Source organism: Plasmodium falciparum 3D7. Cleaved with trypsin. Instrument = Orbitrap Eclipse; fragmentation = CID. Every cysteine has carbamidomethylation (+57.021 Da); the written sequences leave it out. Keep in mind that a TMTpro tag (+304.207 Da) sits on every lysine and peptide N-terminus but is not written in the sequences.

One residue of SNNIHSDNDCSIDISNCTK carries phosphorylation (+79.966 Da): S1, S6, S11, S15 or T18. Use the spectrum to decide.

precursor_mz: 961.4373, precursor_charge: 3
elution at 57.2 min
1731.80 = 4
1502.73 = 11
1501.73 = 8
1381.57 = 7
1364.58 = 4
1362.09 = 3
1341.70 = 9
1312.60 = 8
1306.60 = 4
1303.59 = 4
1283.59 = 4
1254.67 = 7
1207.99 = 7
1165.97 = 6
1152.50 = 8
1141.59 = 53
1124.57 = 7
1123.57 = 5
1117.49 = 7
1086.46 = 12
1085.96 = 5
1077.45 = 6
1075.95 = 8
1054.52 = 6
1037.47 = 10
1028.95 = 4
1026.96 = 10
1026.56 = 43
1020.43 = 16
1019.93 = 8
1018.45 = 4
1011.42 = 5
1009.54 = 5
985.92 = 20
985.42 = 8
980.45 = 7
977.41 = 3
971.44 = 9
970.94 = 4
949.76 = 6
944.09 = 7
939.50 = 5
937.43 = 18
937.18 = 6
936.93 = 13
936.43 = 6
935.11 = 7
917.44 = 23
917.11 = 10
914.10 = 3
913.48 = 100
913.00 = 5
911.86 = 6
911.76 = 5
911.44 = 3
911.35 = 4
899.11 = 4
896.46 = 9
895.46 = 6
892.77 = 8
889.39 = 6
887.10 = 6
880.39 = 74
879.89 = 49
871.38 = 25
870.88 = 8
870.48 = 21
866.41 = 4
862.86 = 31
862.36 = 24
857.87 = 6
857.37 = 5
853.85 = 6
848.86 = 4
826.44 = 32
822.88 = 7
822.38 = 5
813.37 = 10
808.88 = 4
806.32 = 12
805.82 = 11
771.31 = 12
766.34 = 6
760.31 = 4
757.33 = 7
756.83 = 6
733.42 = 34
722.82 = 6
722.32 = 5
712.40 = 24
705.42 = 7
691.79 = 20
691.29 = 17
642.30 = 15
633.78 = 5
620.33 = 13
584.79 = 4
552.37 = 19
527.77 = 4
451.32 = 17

b3 at 620.33, b4 at 733.42 and b5 at 870.48 will fit S6 but will not fit S1. Compatible with b9²⁺ at 691.29, b10²⁺ at 771.31 and b6 at 1037.47: S6. Not compatible: S11. The site that agrees with y5 at 913.48, y6 at 1026.56 and y7 at 1141.59 is S6 and not S15. Localized to S6: SNNIHS[Phospho]DNDCSIDISNCTK.

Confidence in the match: confident, 99%
Annotation: y1 at 451.32, b7-H3PO4²⁺ at 527.77, y2 at 552.37, b8-H3PO4²⁺ at 584.79, b3 at 620.33, b8²⁺ at 633.78, b9-H3PO4²⁺ at 642.30, b9²⁺ at 691.29, b9²⁺ isotope at 691.79, a4 at 705.42, y3 at 712.40, b10-H3PO4²⁺ at 722.32, b10-H3PO4²⁺ isotope at 722.82, b4 at 733.42, b10²⁺ at 771.31, b11-H2O²⁺ at 805.82, b11-H2O²⁺ isotope at 806.32, y11²⁺ at 808.88, b12-H3PO4²⁺ at 822.38, b12-H3PO4²⁺ isotope at 822.88, y4 at 826.44, b12-H2O²⁺ at 862.36, b12-H2O²⁺ isotope at 862.86, b5 at 870.48, b13-H3PO4²⁺ at 879.89, b13-H3PO4²⁺ isotope at 880.39, y5-H2O at 895.46, y5 at 913.48, b14-H3PO4²⁺ at 936.43, b14-H3PO4²⁺ isotope at 936.93, b14-H3PO4²⁺ 2nd isotope at 937.43, b6-H3PO4 at 939.50, b14²⁺ at 985.42, y6-NH3 at 1009.54, b15-H2O²⁺ at 1019.93, b15-H2O²⁺ isotope at 1020.43, y6 at 1026.56, b6 at 1037.47, b7-H3PO4 at 1054.52, b16-NH3²⁺ at 1077.45, b16²⁺ at 1085.96, b16²⁺ isotope at 1086.46, y7-H2O at 1123.57, y7-NH3 at 1124.57, y7 at 1141.59, b7 at 1152.50, b17²⁺ at 1165.97, b18-NH3²⁺ at 1207.99, y8 at 1254.67, b9-H3PO4 at 1283.59, y9 at 1341.70, b9 at 1381.57, y10 at 1501.73, y10 isotope at 1502.73